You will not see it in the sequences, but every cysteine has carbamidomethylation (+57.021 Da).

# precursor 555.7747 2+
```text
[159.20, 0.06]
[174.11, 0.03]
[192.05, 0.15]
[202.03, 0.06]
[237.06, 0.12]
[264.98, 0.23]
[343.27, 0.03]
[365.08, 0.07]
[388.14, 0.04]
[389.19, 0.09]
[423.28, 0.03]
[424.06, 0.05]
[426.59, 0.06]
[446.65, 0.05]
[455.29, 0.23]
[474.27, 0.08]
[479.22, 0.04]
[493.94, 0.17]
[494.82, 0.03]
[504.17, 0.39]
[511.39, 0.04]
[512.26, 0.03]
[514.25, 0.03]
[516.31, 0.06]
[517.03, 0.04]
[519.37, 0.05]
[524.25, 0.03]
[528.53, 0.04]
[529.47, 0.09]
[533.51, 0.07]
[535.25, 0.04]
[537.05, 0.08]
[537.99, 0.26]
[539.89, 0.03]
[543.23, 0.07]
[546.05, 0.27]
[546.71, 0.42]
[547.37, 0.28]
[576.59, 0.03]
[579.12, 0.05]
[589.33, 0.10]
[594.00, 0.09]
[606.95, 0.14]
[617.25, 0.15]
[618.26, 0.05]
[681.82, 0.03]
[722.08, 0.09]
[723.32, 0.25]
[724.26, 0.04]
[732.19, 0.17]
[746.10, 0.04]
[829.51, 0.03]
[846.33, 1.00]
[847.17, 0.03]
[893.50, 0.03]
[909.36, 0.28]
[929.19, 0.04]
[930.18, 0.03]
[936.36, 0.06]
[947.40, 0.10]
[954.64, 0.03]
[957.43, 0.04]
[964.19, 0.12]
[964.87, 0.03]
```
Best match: YTNDIDTLR - 99%
PTMs: none
Chemical formula: C47H75N13O18
Calculated monoisotopic mass: 1109.5353 Da
Intensity explained: 46%
Bond coverage: 7 of 8
Source protein: ATP-binding cassette subfamily B protein (C8U37_103190, A0A2T5IPP5)
Species: Trichococcus patagoniensis
Fragment annotation: 237.06 -> a2, 264.98 -> b2, 389.19 -> y3, 474.27 -> y8^2, 493.94 -> b4, 494.82 -> b4 iso1, 504.17 -> y4, 546.71 -> precursor-18^2, 579.12 -> a5, 617.25 -> y5, 618.26 -> y5 iso1, 722.08 -> b6, 732.19 -> y6, 846.33 -> y7, 847.17 -> y7 iso1, 936.36 -> b8, 947.40 -> y8

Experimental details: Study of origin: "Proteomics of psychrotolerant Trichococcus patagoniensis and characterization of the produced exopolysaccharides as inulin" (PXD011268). Sampled organism(s): Trichococcus patagoniensis. Conditions of this sample: strain: DSM 18806T; material: cells; treatment: growth at 30 °C; extract: French press lysate, in-gel tryptic digest; fraction: gel slice b. The enzyme used for digestion was trypsin. Fragmentation: CID; instrument: LTQ Orbitrap. Expect fragment mass errors of up to 0.5 m/z.